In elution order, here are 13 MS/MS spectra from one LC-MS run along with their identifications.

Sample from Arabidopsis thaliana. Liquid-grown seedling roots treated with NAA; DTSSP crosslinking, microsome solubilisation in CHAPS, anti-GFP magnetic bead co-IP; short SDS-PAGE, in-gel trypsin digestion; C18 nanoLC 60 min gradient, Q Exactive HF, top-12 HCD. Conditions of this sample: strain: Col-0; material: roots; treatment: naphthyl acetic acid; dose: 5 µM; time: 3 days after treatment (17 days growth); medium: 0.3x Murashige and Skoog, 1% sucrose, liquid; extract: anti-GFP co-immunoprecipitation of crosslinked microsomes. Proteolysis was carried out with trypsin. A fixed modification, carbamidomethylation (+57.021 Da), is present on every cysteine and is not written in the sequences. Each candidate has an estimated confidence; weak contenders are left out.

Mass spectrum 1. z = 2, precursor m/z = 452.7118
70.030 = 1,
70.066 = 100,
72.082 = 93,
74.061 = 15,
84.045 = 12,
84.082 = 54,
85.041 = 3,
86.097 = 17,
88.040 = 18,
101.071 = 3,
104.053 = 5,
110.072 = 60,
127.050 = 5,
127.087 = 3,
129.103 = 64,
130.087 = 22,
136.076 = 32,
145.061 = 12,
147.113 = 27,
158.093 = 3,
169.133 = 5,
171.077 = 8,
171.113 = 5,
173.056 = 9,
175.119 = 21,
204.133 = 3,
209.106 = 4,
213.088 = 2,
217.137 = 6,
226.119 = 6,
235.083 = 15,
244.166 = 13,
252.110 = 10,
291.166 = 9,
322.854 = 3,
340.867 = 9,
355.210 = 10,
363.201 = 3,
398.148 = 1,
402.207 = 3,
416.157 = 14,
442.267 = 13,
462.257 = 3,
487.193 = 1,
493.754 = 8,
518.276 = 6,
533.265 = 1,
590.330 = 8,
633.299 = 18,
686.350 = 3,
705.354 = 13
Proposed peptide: DGVDYHAK 0.98
Matched intensity: 56%
Measured neutral mass: 903.409 Da
Peak labels:
  72.08 imm V
  84.08 imm K-NH3
  88.04 a1
  110.07 imm H
  129.10 y1-H2O
  130.09 y1-NH3
  136.08 imm Y
  145.06 a2
  147.11 y1
  173.06 b2
  355.21 y3
  416.16 DYH internal
  487.19 DYHA internal
  518.28 y4
  633.30 y5

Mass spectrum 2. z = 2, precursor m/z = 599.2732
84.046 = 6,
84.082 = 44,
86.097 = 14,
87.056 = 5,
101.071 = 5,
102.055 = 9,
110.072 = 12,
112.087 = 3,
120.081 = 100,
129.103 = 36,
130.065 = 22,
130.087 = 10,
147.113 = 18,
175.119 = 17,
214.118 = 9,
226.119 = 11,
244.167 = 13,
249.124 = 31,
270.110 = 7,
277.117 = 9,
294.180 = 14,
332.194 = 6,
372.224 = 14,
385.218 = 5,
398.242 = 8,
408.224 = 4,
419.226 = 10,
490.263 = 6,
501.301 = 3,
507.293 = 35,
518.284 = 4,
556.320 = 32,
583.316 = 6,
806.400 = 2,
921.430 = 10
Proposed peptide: FEDTNTASGQK 0.99
Matched intensity: 57%
Protein's organism: Arabidopsis thaliana
Measured neutral mass: 1196.532 Da
Peak labels:
  84.05 imm E-H2O
  84.08 imm K-NH3
  87.06 imm N
  101.07 imm Q
  102.06 imm E
  120.08 imm F
  129.10 y1-H2O
  130.09 y1-NH3
  147.11 y1
  249.12 a2
  277.12 b2
  332.19 y3
  419.23 y4
  490.26 y5
  806.40 y8
  921.43 y9

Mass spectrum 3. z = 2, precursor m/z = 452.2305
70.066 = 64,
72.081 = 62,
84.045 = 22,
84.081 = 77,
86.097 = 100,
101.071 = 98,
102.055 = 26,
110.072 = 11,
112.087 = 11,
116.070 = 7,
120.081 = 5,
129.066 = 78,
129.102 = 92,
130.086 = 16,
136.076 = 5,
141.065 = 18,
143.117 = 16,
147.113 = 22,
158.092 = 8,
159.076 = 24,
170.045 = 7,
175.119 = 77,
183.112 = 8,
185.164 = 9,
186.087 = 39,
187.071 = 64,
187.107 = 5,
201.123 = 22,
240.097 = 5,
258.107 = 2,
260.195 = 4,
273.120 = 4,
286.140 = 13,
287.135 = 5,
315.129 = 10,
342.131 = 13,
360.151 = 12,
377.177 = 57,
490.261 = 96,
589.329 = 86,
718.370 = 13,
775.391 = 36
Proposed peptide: GAGEVISDR 0.99
Matched intensity: 73%
Measured neutral mass: 902.446 Da
Peak labels:
  72.08 imm V
  84.05 imm E-H2O
  86.10 imm L/I
  101.07 a2
  102.06 imm E
  112.09 imm R-NH3
  129.07 b2
  158.09 a3
  159.08 GE-CO internal
  175.12 y1
  183.11 IS-H2O internal
  186.09 b3
  187.07 GE internal
  201.12 IS internal
  240.10 AGE-H2O internal
  258.11 AGE internal
  273.12 y2-NH3
  286.14 GEV internal
  287.14 a4
  315.13 b4
  360.15 y3-NH3
  377.18 y3
  490.26 y4
  589.33 y5
  718.37 y6
  775.39 y7

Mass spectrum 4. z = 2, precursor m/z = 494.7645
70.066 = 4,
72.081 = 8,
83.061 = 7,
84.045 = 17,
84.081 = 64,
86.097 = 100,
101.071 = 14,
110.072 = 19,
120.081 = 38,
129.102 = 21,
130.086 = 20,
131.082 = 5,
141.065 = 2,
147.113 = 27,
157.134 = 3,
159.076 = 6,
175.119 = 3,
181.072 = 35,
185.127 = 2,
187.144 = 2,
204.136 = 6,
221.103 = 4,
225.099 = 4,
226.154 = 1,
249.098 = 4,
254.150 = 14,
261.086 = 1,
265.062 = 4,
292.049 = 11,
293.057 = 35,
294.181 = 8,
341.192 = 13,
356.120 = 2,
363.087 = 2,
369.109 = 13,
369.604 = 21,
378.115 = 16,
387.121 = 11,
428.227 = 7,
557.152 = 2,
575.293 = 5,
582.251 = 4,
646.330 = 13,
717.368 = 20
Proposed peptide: GTIAAFSHGK 0.99
Matched intensity: 63%
Measured neutral mass: 987.514 Da
Peak labels:
  84.08 imm K-NH3
  86.10 imm L/I
  110.07 imm H
  120.08 imm F
  129.10 y1-H2O
  130.09 y1-NH3
  131.08 a2
  141.07 b2-H2O
  147.11 y1
  157.13 IA-CO internal
  159.08 b2
  185.13 IA internal
  204.14 y2
  225.10 SH internal
  254.15 b3-H2O
  341.19 y3
  428.23 y4
  575.29 y5
  646.33 y6
  717.37 y7

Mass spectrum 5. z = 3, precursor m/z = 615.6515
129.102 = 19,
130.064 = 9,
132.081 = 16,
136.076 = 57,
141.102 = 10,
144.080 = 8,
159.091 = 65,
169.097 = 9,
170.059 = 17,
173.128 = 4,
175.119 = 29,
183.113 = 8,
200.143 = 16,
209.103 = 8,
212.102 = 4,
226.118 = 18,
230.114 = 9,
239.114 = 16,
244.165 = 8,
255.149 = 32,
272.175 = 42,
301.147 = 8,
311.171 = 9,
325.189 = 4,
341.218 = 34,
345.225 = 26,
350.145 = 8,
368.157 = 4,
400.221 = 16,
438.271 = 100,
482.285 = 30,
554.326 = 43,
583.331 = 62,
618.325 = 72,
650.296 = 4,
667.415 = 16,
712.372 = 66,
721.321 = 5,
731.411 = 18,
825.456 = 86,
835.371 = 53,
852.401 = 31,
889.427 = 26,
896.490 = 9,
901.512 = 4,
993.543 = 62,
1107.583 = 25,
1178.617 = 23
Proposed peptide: WLETHANPALETHGIR 0.99
Matched intensity: 54%
Measured neutral mass: 1843.933 Da
Peak labels:
  141.10 PA-CO internal
  159.09 imm W
  169.10 PA internal
  175.12 y1
  209.10 HA internal
  212.10 NP internal
  239.11 TH internal
  272.18 a2
  345.23 y3
  350.15 ETH-H2O internal
  368.16 ETH internal
  482.29 y4
  583.33 y5
  712.37 y6
  825.46 y7
  835.37 b7-NH3
  852.40 b7
  896.49 y8
  993.54 y9
  1107.58 y10
  1178.62 y11

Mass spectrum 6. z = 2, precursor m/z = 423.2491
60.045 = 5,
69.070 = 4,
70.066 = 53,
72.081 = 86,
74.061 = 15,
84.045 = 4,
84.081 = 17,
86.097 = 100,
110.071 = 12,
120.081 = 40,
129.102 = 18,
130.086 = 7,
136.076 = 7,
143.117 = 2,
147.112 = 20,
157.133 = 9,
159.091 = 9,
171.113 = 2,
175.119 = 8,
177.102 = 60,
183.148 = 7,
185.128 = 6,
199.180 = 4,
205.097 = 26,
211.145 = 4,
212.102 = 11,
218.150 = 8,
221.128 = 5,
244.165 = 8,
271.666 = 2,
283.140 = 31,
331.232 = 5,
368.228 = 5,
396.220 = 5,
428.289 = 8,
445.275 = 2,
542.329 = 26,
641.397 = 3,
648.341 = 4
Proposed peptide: GFVPNALK 0.99
Matched intensity: 81%
Measured neutral mass: 844.484 Da
Peak labels:
  70.07 imm P
  72.08 imm V
  84.08 imm K-NH3
  86.10 imm L/I
  120.08 imm F
  129.10 y1-H2O
  130.09 y1-NH3
  147.11 y1
  157.13 AL-CO internal
  177.10 a2
  185.13 AL internal
  205.10 b2
  212.10 PN internal
  271.67 y5^2
  283.14 PNA internal
  331.23 y3
  445.28 y4
  542.33 y5
  641.40 y6

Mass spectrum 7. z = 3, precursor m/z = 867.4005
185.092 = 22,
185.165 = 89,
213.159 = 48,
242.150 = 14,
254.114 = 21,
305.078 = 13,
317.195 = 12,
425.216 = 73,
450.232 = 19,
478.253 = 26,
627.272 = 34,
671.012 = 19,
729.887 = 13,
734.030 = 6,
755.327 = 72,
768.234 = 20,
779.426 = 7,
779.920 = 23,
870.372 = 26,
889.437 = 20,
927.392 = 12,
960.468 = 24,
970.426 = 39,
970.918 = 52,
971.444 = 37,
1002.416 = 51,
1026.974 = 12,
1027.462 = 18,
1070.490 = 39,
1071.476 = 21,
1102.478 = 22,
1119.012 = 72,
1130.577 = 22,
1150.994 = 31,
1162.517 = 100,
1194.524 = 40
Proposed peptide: LVSPSISNLRDESGQM[Oxidation]DQSDYSR 0.90
Matched intensity: 62%
Measured neutral mass: 2599.180 Da
Peak labels:
  185.09 SP internal
  185.17 a2
  213.16 b2
  425.22 y3
  627.27 y5
  755.33 y6
  870.37 y7
  970.43 y17-CH4SO^2
  1002.42 y17^2
  1102.48 y19^2
  1119.01 y20-CH4SO^2
  1150.99 y20^2
  1162.52 y21-CH4SO^2
  1194.52 y21^2

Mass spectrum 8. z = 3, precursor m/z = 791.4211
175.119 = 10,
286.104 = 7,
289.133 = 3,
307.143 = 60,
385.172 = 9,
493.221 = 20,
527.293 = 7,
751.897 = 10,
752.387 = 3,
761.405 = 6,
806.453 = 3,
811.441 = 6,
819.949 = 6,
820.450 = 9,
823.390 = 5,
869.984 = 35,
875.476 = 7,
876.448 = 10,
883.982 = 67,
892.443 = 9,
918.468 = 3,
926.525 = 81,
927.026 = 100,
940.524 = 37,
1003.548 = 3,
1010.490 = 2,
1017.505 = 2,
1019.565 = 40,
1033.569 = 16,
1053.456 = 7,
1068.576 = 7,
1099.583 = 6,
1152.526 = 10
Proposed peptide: LEQRPHMPVRPIPSQIWCK 0.90
Matched intensity: 42%
Measured neutral mass: 2371.241 Da
Peak labels:
  289.13 y2-H2O
  307.14 y2
  493.22 y3
  527.29 b4
  761.41 b6
  811.44 b14-NH3^2
  819.95 b14^2
  820.45 b14^2 isotope
  875.48 b15-NH3^2
  883.98 b15^2
  892.44 b7
  918.47 y7
  940.52 b16^2
  1033.57 b17^2

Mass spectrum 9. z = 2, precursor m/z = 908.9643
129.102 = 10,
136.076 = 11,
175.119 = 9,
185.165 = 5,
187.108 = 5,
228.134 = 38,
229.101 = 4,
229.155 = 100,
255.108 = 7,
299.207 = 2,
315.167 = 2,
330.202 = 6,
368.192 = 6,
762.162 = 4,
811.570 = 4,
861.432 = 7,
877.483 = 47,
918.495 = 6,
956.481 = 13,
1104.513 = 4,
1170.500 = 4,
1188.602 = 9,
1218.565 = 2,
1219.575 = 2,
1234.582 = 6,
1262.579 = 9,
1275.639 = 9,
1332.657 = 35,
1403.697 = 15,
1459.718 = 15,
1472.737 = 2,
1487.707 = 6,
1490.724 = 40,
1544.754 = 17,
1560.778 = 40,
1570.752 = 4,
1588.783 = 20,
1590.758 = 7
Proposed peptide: GGLVSAGSGNRPPSSYTPI 0.99
Matched intensity: 68%
Measured neutral mass: 1815.914 Da
Peak labels:
  136.08 imm Y
  187.11 VS internal
  228.13 b3
  229.16 y2
  315.17 VSAG internal
  330.20 y3
  861.43 y8
  956.48 b11
  1188.60 y11
  1275.64 y12
  1332.66 y13
  1403.70 y14
  1472.74 y15-H2O
  1487.71 b16
  1490.72 y15
  1560.78 a17
  1570.75 b17-H2O
  1588.78 b17

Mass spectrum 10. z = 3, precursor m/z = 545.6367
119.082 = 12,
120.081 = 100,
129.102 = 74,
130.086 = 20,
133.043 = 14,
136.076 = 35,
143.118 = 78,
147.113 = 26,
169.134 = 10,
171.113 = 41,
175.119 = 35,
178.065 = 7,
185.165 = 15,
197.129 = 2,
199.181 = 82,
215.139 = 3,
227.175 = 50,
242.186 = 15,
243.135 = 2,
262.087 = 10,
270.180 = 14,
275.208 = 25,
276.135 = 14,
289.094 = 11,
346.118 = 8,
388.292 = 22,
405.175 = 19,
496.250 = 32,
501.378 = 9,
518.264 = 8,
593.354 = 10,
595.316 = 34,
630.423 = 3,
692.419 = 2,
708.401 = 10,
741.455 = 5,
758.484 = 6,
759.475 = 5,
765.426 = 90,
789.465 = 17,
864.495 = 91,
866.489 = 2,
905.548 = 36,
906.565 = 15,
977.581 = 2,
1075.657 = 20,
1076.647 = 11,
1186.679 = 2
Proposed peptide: VATCQGIFQEILKK 0.99
Matched intensity: 46%
Measured neutral mass: 1633.888 Da
Peak labels:
  120.08 imm F
  129.10 y1-H2O
  130.09 y1-NH3
  133.04 imm C(cam)
  143.12 a2
  147.11 y1
  171.11 b2
  275.21 y2
  346.12 CQG internal
  388.29 y3
  405.18 FQE internal
  501.38 y4
  518.26 IFQE internal
  593.35 y10-H2O^2
  630.42 y5
  741.46 y6-NH3
  758.48 y6
  905.55 y7
  1075.66 y9
  1186.68 y10-NH3
Probably mixed in: LLVGLVSAYR (2+), giving y1 175.12, b2 227.18, y4 496.25, y6 708.40, y7 765.43, y8 864.50, y9 977.58

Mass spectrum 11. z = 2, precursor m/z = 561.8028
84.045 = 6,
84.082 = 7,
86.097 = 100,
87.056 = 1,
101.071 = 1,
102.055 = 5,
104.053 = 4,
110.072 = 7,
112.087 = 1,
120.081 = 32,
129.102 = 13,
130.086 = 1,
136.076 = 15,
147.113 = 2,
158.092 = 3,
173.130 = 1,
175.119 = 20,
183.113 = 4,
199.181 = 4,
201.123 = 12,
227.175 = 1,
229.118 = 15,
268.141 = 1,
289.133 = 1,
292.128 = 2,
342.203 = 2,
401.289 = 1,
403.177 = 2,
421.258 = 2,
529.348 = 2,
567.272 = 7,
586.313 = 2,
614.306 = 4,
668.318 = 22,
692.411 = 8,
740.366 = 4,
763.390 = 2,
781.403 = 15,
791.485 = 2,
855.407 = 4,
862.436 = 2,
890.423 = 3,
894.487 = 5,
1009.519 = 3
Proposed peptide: LDILTFNMR 0.99
Matched intensity: 71%
Measured neutral mass: 1121.591 Da
Peak labels:
  86.10 imm L/I
  87.06 imm N
  104.05 imm M
  112.09 imm R-NH3
  120.08 imm F
  158.09 y1-NH3
  175.12 y1
  199.18 IL-CO internal
  201.12 a2
  227.18 IL internal
  229.12 b2
  289.13 y2-NH3
  342.20 b3
  403.18 y3-NH3
  567.27 y4
  668.32 y5
  763.39 y6-H2O
  781.40 y6
  894.49 y7
  1009.52 y8

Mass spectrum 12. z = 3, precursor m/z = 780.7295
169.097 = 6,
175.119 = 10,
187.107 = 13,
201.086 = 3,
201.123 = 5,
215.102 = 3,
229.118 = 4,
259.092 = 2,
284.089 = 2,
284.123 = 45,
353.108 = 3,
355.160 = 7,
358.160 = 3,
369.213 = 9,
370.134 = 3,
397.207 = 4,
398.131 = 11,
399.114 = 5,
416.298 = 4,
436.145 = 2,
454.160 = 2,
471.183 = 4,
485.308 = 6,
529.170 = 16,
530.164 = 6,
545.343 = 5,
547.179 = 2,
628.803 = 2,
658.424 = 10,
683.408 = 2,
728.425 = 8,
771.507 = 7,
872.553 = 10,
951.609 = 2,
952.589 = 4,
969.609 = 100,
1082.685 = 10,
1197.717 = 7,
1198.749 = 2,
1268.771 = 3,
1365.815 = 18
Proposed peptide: EGDNMVEEAPADIPTLLELKR 0.99
Matched intensity: 83%
Measured neutral mass: 2339.167 Da
Peak labels:
  169.10 AP internal
  175.12 y1
  201.09 EA internal
  201.12 VE-CO internal
  229.12 VE internal
  259.09 EE internal
  284.09 b3-H2O
  284.12 PAD internal
  355.16 APAD internal
  358.16 VEE internal
  397.21 PADI internal
  398.13 b4-H2O
  399.11 b4-NH3
  416.30 y3
  485.31 y8^2
  529.17 b5-H2O
  545.34 y4
  547.18 b5
  658.42 y5
  683.41 y12^2
  771.51 y6
  872.55 y7
  951.61 y8-H2O
  952.59 y8-NH3
  969.61 y8
  1082.69 y9
  1197.72 y10
  1365.82 y12

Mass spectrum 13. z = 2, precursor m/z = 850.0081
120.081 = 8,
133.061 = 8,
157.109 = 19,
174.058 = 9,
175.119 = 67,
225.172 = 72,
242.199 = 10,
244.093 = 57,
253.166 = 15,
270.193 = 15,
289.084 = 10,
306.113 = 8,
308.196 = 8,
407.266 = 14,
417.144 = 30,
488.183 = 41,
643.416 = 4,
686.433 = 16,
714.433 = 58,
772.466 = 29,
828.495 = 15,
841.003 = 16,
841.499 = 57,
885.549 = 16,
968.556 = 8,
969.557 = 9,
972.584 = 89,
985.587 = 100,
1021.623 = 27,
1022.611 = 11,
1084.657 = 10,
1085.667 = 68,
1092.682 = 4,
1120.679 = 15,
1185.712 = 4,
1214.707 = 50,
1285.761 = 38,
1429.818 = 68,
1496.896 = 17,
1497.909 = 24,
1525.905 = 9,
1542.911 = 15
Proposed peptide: RLPFTVPPLVFSAVR 0.99
Matched intensity: 47%
Measured neutral mass: 1698.002 Da
Peak labels:
  120.08 imm F
  157.11 y1-H2O
  175.12 y1
  242.20 a2
  253.17 b2-NH3
  270.19 b2
  308.20 PPL internal
  407.27 VPPL internal
  686.43 a6
  714.43 b6
  841.00 prec-H2O^2
  841.50 prec-NH3^2
  968.56 y9-NH3
  969.56 y9-NH3 isotope
  985.59 y9
  1021.62 b9
  1084.66 y10
  1185.71 y11
  1429.82 y13
  1542.91 y14